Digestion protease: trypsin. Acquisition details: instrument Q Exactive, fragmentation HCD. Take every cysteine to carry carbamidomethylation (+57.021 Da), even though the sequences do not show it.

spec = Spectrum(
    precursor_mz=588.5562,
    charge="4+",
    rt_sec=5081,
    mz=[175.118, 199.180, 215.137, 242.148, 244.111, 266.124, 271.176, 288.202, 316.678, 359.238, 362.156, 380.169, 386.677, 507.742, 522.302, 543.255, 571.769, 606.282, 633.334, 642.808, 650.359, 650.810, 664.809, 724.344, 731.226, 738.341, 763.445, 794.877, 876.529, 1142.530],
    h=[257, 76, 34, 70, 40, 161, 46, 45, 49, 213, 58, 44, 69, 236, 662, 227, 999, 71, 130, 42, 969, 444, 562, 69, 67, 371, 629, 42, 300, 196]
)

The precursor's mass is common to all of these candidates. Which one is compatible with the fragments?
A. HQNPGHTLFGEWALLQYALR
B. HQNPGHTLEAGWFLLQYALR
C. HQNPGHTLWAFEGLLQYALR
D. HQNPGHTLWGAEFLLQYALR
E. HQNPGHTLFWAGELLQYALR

Answer: B
Matched fragment ions of the b and y series: 12 for A, 17 for B, 14 for C, 13 for D and 12 for E.

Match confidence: 99%
Fragment matches: 175.118: y1, 288.202: y2, 359.238: y3, 522.302: y4, 650.359: y5, 763.445: y6, 876.529: y7, 266.124: b2, 380.169: b3, 386.677: b7++, 507.742: b9++, 543.255: b10++, 1142.530: b11, 571.769: b11++, 664.809: b12++, 738.341: b13++, 794.877: b14++, 271.176: y2-NH3, 633.334: y5-NH3, 362.156: b3-H2O, 215.137: int(TL), 242.148: int(LQ)